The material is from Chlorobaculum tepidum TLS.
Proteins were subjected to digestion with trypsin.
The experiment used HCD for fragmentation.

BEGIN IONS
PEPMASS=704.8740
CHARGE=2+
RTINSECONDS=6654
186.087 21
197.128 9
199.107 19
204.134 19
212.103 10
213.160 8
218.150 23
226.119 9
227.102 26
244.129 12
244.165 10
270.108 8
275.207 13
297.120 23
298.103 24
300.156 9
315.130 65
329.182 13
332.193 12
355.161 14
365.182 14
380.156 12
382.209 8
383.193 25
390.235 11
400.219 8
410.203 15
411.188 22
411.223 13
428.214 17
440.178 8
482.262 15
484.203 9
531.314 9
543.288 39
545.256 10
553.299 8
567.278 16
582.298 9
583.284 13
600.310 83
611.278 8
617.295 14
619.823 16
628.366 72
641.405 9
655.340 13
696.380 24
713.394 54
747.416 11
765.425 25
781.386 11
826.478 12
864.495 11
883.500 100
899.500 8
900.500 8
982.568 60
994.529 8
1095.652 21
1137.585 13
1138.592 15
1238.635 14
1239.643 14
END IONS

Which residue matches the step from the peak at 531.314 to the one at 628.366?
Gap of 97.052 observed, consistent with residue mass 97.053 for proline (P).

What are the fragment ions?
y6 at 628.366, y7 at 765.425, y2 at 218.150, y12++ at 619.823, y11 iso1 at 1138.592, y12 iso1 at 1239.643, y12 at 1238.635, y11 at 1137.585, b4 at 329.182, y13++ at 655.340, y8 at 864.495, b8 at 781.386, y7-H2O at 747.416, a3 at 244.165, b6 at 545.256, y5 at 531.314

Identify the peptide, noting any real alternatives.
VATGSEVHPALEAK [99%]

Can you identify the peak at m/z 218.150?
Assignment for m/z 218.150: y2, i.e. the last 2 residues (AK), charge 1+.